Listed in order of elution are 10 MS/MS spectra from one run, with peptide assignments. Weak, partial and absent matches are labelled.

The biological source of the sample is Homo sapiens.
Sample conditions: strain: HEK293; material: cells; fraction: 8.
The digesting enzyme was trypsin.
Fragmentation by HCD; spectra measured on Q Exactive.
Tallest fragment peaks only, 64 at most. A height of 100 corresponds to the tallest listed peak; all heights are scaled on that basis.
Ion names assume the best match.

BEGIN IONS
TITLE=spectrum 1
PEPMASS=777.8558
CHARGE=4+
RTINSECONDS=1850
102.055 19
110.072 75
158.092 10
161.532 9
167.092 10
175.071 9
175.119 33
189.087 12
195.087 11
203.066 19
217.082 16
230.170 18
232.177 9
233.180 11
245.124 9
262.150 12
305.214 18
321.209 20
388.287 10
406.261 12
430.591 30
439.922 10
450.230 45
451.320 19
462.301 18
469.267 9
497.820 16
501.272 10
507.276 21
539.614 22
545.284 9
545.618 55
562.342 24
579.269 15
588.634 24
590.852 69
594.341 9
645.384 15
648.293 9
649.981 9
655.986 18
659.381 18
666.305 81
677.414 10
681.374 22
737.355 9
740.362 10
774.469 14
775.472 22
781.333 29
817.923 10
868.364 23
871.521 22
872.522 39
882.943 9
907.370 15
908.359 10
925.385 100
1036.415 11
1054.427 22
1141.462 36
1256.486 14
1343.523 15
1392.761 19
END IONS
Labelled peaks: {"y1+ +R": 175.12, "y2+ +S": 262.15, "y4+ +ST": 450.23, "y5+ +E": 579.27, "y6+ +S": 666.31, "y7+ +D": 781.33, "y8+ +S": 868.36, "y9+ +G": 925.39, "y10+ +E": 1054.43, "y11+ +S": 1141.46, "y12+ +D": 1256.49, "y13+ +S": 1343.52, "b2++ +(+304.21)-WK(+304.21)": 462.30, "b3++ +A": 497.82, "b4++ +E": 562.34, "b5++ +G": 590.85, "b6++ +H": 659.38, "b6+++": 439.92, "b8+++ +SD": 507.28, "b9++ +D": 817.92, "b9+++": 545.62, "b10+++ +E": 588.63, "b12+++ +SD": 655.99, "y1-NH3+": 158.09, "y2-NH3+": 245.12, "y6-H2O+": 648.29, "y9-H2O+": 907.37, "y9-NH3+": 908.36, "y10-H2O+": 1036.42, "GH-CO internal": 167.09, "SD-CO internal": 175.07, "ST internal": 189.09, "GH internal": 195.09, "SD internal": 203.07, "ES internal": 217.08, "imm. E": 102.06, "imm. H": 110.07, "whole tag": 305.21}
Leading candidate: (+304.21)-WK(+304.21)AEGHSDDESDSEGSDSESTSR isolated at M+2
Probability: 99%
Modifications: a TMTpro tag on the N-terminus and a TMTpro tag on K2
Calculated monoisotopic mass: 3105.3892 Da
Cleavages seen: 19 of 22
Precursor neutral mass: 3107.394 Da (M+2 peak)

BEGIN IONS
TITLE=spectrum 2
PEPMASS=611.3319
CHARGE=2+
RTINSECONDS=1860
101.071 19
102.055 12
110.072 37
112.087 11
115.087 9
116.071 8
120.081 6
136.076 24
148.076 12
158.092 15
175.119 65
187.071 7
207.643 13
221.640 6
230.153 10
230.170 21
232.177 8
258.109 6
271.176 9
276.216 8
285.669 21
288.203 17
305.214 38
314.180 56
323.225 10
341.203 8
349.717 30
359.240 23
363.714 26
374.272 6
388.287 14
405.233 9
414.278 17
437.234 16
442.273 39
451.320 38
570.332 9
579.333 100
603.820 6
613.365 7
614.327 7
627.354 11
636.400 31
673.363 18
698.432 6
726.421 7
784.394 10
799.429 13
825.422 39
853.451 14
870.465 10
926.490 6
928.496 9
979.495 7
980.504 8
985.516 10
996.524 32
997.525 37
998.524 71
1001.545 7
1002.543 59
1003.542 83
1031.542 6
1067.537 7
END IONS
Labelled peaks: {"y1+ +R": 175.12, "y2+ +L": 288.20, "y3+ +A": 359.24, "y7+": 673.36, "y1-NH3+": 158.09, "y2-NH3+": 271.18, "b4-CH4SO+": 613.37, "b6-CH4SO+": 799.43, "b7-CH4SO+": 870.47, "a1+": 374.27, "prec-CH4SO++": 579.33, "imm. E": 102.06, "imm. R-NH3": 112.09, "whole tag": 305.21}
Leading candidate: (+304.21)-PM(+15.99)GAGEALR
Probability: 75%
Precursor neutral mass: 1220.649 Da

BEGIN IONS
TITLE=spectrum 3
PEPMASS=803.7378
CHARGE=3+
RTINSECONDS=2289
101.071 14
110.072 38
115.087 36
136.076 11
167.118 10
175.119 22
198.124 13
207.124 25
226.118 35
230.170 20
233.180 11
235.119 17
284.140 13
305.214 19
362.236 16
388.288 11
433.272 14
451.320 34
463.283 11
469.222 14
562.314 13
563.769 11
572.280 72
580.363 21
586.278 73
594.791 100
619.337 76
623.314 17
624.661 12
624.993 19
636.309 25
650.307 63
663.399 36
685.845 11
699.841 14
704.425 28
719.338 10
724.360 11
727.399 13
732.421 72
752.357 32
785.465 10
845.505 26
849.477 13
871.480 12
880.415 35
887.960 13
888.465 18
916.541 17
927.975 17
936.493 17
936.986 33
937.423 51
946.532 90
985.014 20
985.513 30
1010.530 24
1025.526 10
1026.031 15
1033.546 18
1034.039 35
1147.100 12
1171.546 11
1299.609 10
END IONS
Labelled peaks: {"y1+ +K(+304.21)": 451.32, "y2+ +E": 580.36, "y3+ +M(+15.99)": 727.40, "y5+ +PW": 1010.53, "y7++ +QV": 619.34, "b1+ +(+304.21)-G": 362.24, "b2+ +T": 463.28, "b3+ +C(+57.02)": 623.31, "b4+ +E": 752.36, "b5+ +Q": 880.42, "b8+ +GPH": 1171.55, "b8++": 586.28, "b9+ +Q": 1299.61, "b9++": 650.31, "b10++ +V": 699.84, "y3-CH4SO+": 663.40, "y4-CH4SO+": 849.48, "y5-CH4SO+": 946.53, "a4+": 724.36, "imm. Q": 101.07, "imm. H": 110.07, "whole tag": 305.21}
Leading candidate: (+304.21)-GTC(+57.02)EQGPHQVPWM(+15.99)EK(+304.21) isolated at M+1
Probability: 99%
Modifications: a TMTpro tag on the N-terminus, carbamidomethylation on C3, oxidation on M13 and a TMTpro tag on K15
Calculated monoisotopic mass: 2407.1910 Da
Cleavages seen: 11 of 14
Precursor neutral mass: 2408.192 Da (M+1 peak)

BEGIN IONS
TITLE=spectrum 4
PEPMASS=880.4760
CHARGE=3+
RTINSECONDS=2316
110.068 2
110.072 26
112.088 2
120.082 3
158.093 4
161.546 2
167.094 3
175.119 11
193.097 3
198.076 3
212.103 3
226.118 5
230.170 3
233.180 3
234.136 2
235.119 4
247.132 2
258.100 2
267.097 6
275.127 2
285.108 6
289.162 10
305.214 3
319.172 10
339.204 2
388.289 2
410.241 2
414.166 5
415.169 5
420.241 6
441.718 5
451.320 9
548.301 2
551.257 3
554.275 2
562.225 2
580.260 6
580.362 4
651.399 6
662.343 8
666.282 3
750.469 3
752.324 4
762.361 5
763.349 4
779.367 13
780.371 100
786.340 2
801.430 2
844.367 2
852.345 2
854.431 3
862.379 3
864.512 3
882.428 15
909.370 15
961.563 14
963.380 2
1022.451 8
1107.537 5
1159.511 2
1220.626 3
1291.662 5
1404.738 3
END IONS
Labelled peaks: none made
Leading candidate: unassigned
Precursor neutral mass: 2638.406 Da

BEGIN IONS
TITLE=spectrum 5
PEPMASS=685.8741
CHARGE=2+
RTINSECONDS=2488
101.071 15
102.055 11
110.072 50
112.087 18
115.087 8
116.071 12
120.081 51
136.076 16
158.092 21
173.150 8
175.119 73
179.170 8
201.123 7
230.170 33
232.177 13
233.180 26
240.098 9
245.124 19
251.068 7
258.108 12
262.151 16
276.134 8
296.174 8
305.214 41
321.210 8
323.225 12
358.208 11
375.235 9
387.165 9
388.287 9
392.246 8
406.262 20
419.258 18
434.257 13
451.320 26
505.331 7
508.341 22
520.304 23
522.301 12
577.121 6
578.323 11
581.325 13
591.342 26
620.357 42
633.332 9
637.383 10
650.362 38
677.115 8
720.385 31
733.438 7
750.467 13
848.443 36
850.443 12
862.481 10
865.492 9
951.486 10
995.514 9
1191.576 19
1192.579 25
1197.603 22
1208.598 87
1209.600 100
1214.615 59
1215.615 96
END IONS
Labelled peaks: {"y1+ +R": 175.12, "y2+ +S": 262.15, "y3+ +L": 375.24, "y4+ +F": 522.30, "y5+ +Q": 650.36, "y7+ +AE": 850.44, "y8+ +T": 951.49, "b1+ +(+304.21)-N": 419.26, "b2+ +T": 520.30, "b3+ +A": 591.34, "b4+ +E": 720.39, "b5+ +Q": 848.44, "b6+ +F": 995.51, "y1-NH3+": 158.09, "y2-NH3+": 245.12, "y3-NH3+": 358.21, "y5-NH3+": 633.33, "imm. Q": 101.07, "imm. E": 102.06, "imm. R-NH3": 112.09, "imm. F": 120.08, "whole tag": 305.21}
Leading candidate: (+304.21)-NTAEQFLSR isolated at M+1
Probability: 99%
Modifications: a TMTpro tag on the N-terminus
Calculated monoisotopic mass: 1368.7322 Da
Cleavages seen: 8 of 8
Precursor neutral mass: 1369.734 Da (M+1 peak)

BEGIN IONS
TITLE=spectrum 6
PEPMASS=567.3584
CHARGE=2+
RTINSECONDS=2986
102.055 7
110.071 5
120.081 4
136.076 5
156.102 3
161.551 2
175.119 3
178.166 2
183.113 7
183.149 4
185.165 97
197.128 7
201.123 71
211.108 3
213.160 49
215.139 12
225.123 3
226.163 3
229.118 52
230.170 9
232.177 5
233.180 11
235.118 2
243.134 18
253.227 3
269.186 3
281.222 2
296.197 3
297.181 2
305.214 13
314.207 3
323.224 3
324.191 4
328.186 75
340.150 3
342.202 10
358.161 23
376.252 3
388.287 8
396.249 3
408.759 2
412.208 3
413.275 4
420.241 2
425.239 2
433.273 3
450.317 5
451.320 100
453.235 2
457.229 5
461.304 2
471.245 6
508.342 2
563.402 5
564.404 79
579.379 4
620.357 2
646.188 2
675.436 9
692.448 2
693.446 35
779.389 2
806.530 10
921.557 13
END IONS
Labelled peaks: {"y1+ +K(+304.21)": 451.32, "y2+ +L": 564.40, "y3+ +E": 693.45, "y4+ +L": 806.53, "y5+ +D": 921.56, "b2+ +VL": 213.16, "b3+ +D": 328.19, "y3-H2O+": 675.44, "a2+": 185.17, "LD-CO internal": 201.12, "LE-CO internal": 215.14, "LE-H2O internal": 225.12, "LD internal": 229.12, "LE internal": 243.13, "DLE-H2O internal": 340.15, "LDL internal": 342.20, "DLE internal": 358.16, "LDLE internal": 471.25, "imm. E": 102.06, "whole tag": 305.21}
Leading candidate: VLDLELK(+304.21)
Probability: 95%
Modifications: a TMTpro tag on K7
Calculated monoisotopic mass: 1132.7028 Da
Cleavages seen: 5 of 6
Precursor neutral mass: 1132.702 Da

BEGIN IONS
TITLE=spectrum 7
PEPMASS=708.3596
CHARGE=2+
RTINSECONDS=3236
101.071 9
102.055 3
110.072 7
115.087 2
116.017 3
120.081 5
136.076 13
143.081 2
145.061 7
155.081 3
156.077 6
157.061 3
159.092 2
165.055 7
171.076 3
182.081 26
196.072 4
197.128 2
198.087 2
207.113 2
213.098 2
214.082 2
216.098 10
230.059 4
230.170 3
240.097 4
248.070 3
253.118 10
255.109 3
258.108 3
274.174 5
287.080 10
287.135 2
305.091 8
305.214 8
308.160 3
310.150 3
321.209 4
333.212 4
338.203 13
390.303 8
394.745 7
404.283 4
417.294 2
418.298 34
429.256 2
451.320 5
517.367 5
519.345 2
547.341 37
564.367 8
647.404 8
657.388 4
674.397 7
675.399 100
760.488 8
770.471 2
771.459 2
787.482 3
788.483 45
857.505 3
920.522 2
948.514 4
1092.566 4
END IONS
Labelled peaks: {"y1+ +Y": 182.08, "y2+ +A": 253.12, "b1+ +(+304.21)-I": 418.30, "b2+ +E": 547.34, "b3+ +Q": 675.40, "b4+ +L": 788.48, "b5+ +C(+57.02)": 948.51, "b7+ +SG": 1092.57, "b3-H2O+": 657.39, "b4-H2O+": 770.47, "b4-NH3+": 771.46, "a1+": 390.30, "a2+": 519.35, "a3+": 647.40, "a4+": 760.49, "a5+": 920.52, "AA-CO internal": 115.09, "AA internal": 143.08, "SG internal": 145.06, "SGA-H2O internal": 198.09, "SGA internal": 216.10, "C(+57.02)S-H2O internal": 230.06, "EQ-H2O internal": 240.10, "C(+57.02)S internal": 248.07, "EQ internal": 258.11, "C(+57.02)SG-H2O internal": 287.08, "SGAA internal": 287.14, "C(+57.02)SG internal": 305.09, "imm. Q": 101.07, "imm. E": 102.06, "imm. Y": 136.08, "whole tag": 305.21}
Leading candidate: (+304.21)-IEQLC(+57.02)SGAAY
Probability: 99%
Modifications: a TMTpro tag on the N-terminus and carbamidomethylation on C5
Calculated monoisotopic mass: 1414.7087 Da
Cleavages seen: 8 of 9
Precursor neutral mass: 1414.705 Da

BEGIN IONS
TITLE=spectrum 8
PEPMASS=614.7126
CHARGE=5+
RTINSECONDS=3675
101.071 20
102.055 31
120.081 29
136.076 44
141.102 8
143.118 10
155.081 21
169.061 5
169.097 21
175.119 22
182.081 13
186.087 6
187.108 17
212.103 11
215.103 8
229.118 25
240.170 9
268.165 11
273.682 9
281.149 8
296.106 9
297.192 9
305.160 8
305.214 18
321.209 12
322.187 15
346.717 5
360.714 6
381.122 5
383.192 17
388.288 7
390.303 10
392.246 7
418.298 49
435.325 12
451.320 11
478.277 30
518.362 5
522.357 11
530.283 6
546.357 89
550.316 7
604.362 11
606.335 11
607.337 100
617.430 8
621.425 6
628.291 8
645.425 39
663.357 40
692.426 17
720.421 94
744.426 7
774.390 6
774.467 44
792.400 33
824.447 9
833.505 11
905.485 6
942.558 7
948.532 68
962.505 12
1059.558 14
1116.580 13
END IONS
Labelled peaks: {"y1+ +R": 175.12, "y2+ +F": 322.19, "y4+ +GV": 478.28, "y5+ +Q": 606.34, "y6+ +G": 663.36, "y7+ +E": 792.40, "y8+ +I": 905.49, "y9+ +G": 962.51, "y10+ +P": 1059.56, "y10++": 530.28, "y11+ +G": 1116.58, "b1+ +(+304.21)-L": 418.30, "b2+ +Q": 546.36, "b3+ +V": 645.43, "b4+ +E": 774.47, "b6+ +PA": 942.56, "y2-NH3+": 305.16, "y7-H2O+": 774.39, "a1+": 390.30, "a2+": 518.36, "a3+": 617.43, "PA-CO internal": 141.10, "GP internal": 155.08, "PA internal": 169.10, "GQ internal": 186.09, "VD-CO internal": 187.11, "GPG internal": 212.10, "VD internal": 215.10, "VE internal": 229.12, "PAV internal": 268.17, "C(+57.02)YG internal": 381.12, "PAVD internal": 383.19, "imm. Q": 101.07, "imm. E": 102.06, "imm. F": 120.08, "imm. Y": 136.08, "whole tag": 305.21, "y5+ M+1": 607.34}
Leading candidate: (+304.21)-LQVEPAVDTSGVQ(+0.98)C(+57.02)YGPGIEGQGVFR isolated at M+1
Probability: 85%
Next best: (+304.21)-LQVEPAVDTSGVQC(+57.02)YGPGIEGQGVFR isolated at M+2 (confidence 5%)
The extra dalton could be deamidation or an isotope peak.
Modifications: a TMTpro tag on the N-terminus, deamidation on Q13 and carbamidomethylation on C14
Calculated monoisotopic mass: 3067.5245 Da
Cleavages seen: 15 of 25
Precursor neutral mass: 3068.527 Da (M+1 peak)

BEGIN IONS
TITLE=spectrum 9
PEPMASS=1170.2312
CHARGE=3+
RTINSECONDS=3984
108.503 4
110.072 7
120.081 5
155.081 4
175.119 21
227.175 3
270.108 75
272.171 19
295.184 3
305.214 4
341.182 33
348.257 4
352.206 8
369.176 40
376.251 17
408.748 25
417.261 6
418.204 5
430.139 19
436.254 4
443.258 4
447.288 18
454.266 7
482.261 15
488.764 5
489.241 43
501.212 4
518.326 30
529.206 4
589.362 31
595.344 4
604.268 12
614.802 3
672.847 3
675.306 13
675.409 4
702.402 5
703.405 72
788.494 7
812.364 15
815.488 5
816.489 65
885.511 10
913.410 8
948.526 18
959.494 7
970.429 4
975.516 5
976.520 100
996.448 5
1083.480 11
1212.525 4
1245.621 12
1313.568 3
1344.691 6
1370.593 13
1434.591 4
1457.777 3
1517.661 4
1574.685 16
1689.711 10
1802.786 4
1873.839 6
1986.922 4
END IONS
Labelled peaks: {"y1+ +R": 175.12, "y3+ +QD": 418.20, "y4+ +A": 489.24, "y5+ +D": 604.27, "y6+ +A": 675.31, "y7+ +H": 812.36, "y8+ +T": 913.41, "y13+": 1434.59, "b1+ +(+304.21)-A": 376.25, "b2+ +A": 447.29, "b3+ +A": 518.33, "b4+ +A": 589.36, "b5+ +N": 703.41, "b6+ +L": 816.49, "b7+ +C(+57.02)": 976.52, "b10+ +PGD": 1245.62, "b11+ +V": 1344.69, "b12+ +I": 1457.78, "y9-CH4SO+": 996.45, "y10-CH4SO+": 1083.48, "y11-CH4SO+": 1212.53, "y12-CH4SO+": 1313.57, "y13-CH4SO+": 1370.59, "y14-CH4SO+": 1517.66, "y15-CH4SO+": 1574.69, "y16-CH4SO+": 1689.71, "y17-CH4SO+": 1802.79, "y18-CH4SO+": 1873.84, "y19-CH4SO+": 1986.92, "b7-NH3+": 959.49, "a1+": 348.26, "a5+": 675.41, "a6+": 788.49, "a7+": 948.53, "PG internal": 155.08, "IL internal": 227.18, "PGD internal": 270.11, "PGDV internal": 369.18, "C(+57.02)PGD internal": 430.14, "PGDVI internal": 482.26, "PGDVIL internal": 595.34, "imm. H": 110.07, "imm. F": 120.08, "whole tag": 305.21}
Leading candidate: (+304.21)-AAAANLC(+57.02)PGDVILAIDGFGTESM(+15.99)THADAQDR isolated at M+1
Probability: 99%
Modifications: a TMTpro tag on the N-terminus, carbamidomethylation on C7 and oxidation on M23
Calculated monoisotopic mass: 3506.6731 Da
Cleavages seen: 18 of 30
Precursor neutral mass: 3507.672 Da (M+1 peak)

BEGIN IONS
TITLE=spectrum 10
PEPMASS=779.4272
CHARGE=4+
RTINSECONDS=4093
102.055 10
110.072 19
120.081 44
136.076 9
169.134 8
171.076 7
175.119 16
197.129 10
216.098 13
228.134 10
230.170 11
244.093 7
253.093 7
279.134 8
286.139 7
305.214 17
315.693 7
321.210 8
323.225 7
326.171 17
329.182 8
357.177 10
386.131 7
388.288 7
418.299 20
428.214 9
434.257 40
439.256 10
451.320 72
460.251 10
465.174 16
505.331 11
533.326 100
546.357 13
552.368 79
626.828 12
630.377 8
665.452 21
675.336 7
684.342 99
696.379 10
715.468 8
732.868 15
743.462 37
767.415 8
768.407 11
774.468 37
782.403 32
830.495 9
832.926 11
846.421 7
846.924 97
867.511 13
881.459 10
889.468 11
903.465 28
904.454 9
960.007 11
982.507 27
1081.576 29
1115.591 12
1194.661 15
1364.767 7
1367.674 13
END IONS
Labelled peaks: {"y1+ +K(+304.21)": 451.32, "y2+ +T": 552.37, "y3+ +L": 665.45, "y5+ +SD": 867.51, "y5++": 434.26, "b1+ +(+304.21)-I": 418.30, "b2+ +Q": 546.36, "b4+ +LD": 774.47, "b7+ +EPD": 1115.59, "b8++ +H": 626.83, "b9+ +D": 1367.67, "b9++": 684.34, "b10++ +P": 732.87, "b11++ +V": 782.40, "b12++ +E": 846.92, "b13++ +I": 903.47, "b14++ +I": 960.01, "b9-H2O++": 675.34, "PV-CO internal": 169.13, "PV internal": 197.13, "NT internal": 216.10, "LN internal": 228.13, "DH internal": 253.09, "PVE internal": 326.17, "LNT internal": 329.18, "QLD internal": 357.18, "PVEI internal": 439.26, "PDHD internal": 465.17, "imm. E": 102.06, "imm. H": 110.07, "whole tag": 305.21}
Leading candidate: (+304.21)-IQLDEPDHDPVEIILNTSDLTK(+304.21) isolated at M+1
Probability: 99%
Modifications: a TMTpro tag on the N-terminus and a TMTpro tag on K22
Calculated monoisotopic mass: 3112.6789 Da
Cleavages seen: 15 of 21
Precursor neutral mass: 3113.680 Da (M+1 peak)